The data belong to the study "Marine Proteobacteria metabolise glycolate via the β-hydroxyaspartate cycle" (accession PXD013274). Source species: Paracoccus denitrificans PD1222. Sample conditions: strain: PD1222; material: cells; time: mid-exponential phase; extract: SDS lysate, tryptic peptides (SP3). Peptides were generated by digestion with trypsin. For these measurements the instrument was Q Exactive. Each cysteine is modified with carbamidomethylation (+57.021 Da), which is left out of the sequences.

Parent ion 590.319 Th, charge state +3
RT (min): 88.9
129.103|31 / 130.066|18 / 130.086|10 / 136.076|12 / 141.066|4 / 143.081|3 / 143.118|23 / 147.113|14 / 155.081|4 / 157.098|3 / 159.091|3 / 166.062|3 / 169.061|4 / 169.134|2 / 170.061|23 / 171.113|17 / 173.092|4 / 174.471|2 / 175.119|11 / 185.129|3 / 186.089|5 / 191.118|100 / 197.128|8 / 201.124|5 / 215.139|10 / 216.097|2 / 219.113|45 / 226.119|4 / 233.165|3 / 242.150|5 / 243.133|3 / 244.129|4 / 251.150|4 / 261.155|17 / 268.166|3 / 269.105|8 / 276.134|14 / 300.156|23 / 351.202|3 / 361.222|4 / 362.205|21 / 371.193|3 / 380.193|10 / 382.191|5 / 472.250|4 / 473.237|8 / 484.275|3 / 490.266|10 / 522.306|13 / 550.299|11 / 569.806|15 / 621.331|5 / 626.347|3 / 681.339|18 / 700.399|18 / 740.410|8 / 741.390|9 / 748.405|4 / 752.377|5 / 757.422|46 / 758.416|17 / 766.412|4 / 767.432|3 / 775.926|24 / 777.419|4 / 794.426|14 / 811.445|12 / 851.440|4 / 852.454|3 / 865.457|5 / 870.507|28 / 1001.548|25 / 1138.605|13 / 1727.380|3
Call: FAGIELHMIGPLQTNK, near certain
Mods: none
Matched intensity: 69%
Bonds covered: 13 of 15
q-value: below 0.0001
Protein match: Pyridoxal phosphate homeostasis protein (Pden_2762, A1B5Q2)
Observed mass: 1767.935 Da
Stretches of unproven order: I4-E5, P11-L12
Peak labels: y1-H2O at 129.103, y1-NH3 at 130.086, int. GI-CO at 143.118, y1 at 147.113, int. GP at 155.081, int. GI at 171.113, y3-NH3(2+) at 173.092, a2 at 191.118, int. IE-CO at 215.139, int. TN at 216.097, b2 at 219.113, int. LQ at 242.150, int. IE at 243.133, y2-NH3 at 244.129, int. LH at 251.150, y2 at 261.155, int. IGP at 268.166, b3 at 276.134, int. GIE at 300.156, y3 at 362.205, int. AGIE at 371.193, int. ELH at 380.193, int. LHM at 382.191, y4-H2O at 472.250, y4-NH3 at 473.237, y4 at 490.266, y10(2+) at 569.806, y11(2+) at 626.347, y6 at 700.399, y7 at 757.422, y14(2+) at 775.926, y15(2+) at 811.445, y8 at 870.507, y9 at 1001.548, y10 at 1138.605